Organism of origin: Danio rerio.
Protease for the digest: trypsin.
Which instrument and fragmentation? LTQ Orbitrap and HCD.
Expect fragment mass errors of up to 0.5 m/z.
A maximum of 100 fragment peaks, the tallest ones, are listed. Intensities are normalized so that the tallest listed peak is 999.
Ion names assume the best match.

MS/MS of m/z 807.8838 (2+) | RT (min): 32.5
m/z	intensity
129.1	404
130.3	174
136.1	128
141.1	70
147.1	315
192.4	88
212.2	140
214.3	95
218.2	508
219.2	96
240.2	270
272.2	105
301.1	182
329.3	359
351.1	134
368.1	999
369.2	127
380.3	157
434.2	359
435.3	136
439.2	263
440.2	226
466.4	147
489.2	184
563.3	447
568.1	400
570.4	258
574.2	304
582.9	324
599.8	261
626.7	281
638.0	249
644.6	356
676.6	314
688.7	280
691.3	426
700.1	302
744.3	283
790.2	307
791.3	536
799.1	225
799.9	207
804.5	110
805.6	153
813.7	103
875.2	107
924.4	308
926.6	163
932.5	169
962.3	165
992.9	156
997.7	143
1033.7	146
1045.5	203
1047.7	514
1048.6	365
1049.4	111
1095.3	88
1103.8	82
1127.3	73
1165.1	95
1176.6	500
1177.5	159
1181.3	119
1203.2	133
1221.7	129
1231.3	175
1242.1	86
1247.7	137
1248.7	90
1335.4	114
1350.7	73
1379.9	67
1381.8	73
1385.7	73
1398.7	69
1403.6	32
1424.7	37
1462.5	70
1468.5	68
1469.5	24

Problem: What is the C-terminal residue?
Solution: Residue: lysine (K).

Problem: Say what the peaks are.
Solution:
- y(1) +K, 147.1
- y(2) +A, 218.2
- y(4) +SE, 434.2
- y(5) +E, 563.3
- y(6) +K, 691.3
- y(7) +L, 804.5
- y(8) +Q, 932.5
- y(9) +D, 1047.7
- y(10) +E, 1176.6
- y(11) +A, 1247.7
- b(2) +[-17.0265]-QQ, 240.2
- b(3) +Q, 368.1
- b(4) +A, 439.2
- b(5) +E, 568.1
- b(8) +DQL, 924.4
- b(13), 1468.5
- y(1)-H2O, 129.1
- b(3)-NH3, 351.1
- a(2), 212.2
- precursor-H2O^2, 799.1
- b(3) M+1, 369.2
- y(4) M+1, 435.3
- y(9) M+1, 1048.6
- y(10) M+1, 1177.5
- y(11) M+1, 1248.7
- b(13) M+1, 1469.5

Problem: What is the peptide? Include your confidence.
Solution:
1. [-17.0265]-QQQAEDQLKESEAK (0.99)

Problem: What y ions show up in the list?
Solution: y1, y2, y4, y5, y6, y7, y8, y9, y10 and y11.